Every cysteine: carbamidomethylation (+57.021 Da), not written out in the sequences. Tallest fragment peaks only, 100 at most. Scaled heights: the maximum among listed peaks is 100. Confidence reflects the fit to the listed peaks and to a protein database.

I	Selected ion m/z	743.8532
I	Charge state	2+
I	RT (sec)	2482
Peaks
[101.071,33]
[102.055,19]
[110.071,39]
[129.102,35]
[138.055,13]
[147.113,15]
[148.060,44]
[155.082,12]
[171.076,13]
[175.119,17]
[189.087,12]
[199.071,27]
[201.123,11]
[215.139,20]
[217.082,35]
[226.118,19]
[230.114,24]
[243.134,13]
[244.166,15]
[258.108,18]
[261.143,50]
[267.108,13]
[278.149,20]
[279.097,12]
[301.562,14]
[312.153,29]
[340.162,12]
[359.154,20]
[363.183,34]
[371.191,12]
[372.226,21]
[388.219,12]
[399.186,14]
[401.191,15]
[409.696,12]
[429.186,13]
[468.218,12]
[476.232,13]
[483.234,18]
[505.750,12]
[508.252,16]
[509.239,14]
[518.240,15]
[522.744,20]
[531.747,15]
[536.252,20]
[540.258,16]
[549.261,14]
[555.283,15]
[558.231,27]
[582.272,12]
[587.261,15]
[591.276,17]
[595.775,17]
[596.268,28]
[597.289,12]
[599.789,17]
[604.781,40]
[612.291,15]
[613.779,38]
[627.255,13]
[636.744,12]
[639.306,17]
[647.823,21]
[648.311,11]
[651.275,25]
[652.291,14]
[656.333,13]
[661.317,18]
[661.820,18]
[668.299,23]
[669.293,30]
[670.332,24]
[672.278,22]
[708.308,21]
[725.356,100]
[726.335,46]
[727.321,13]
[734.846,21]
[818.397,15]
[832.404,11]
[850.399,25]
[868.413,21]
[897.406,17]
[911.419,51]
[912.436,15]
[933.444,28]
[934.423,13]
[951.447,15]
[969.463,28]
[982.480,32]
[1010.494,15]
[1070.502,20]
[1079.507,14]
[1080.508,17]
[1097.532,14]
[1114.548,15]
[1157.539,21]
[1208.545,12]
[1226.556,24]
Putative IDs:
* ESISHDKATQELE: 0.99
Monoisotopic mass: 1485.6947 Da
Matched intensity: 43%
Bonds covered: 11 of 12
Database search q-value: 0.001
Precursor neutral mass: 1485.692 Da
Stretches of unproven order: E1-S2
Fragment assignments: imm. Q (101.071) | a1 (102.055) | imm. H (110.071) | y1 (148.060) | a2 (189.087) | b2-18 (199.071) | b2 (217.082) | y2-18 (243.134) | y2 (261.143) | b3-18 (312.153) | internal-TQE (359.154) | internal-QEL (371.191) | b7^2+ (399.186) | internal-SHDK (468.218) | b9-18^2+ (476.232) | y4 (518.240) | b5-18 (536.252) | b10-18^2+ (540.258) | b10^2+ (549.261) | b11-18^2+ (604.781) | b11^2+ (613.779) | b6-18 (651.275) | b12-18^2+ (661.317) | b12-17^2+ (661.820) | b6 (669.293) | b12^2+ (670.332) | precursor-18^2+ (734.846) | b8-18 (850.399) | b8 (868.413) | y8 (933.444) | b9-18 (951.447) | b9 (969.463) | y9 (1070.502) | b10-18 (1079.507) | b10-17 (1080.508) | b10 (1097.532) | y10 (1157.539) | b11-18 (1208.545) | b11 (1226.556)

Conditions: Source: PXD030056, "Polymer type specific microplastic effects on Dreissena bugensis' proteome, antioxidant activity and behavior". This one is from Dreissena rostriformis bugensis. Sample conditions: material: digestive gland. For digestion, trypsin was used. Which instrument? Q Exactive HF-X.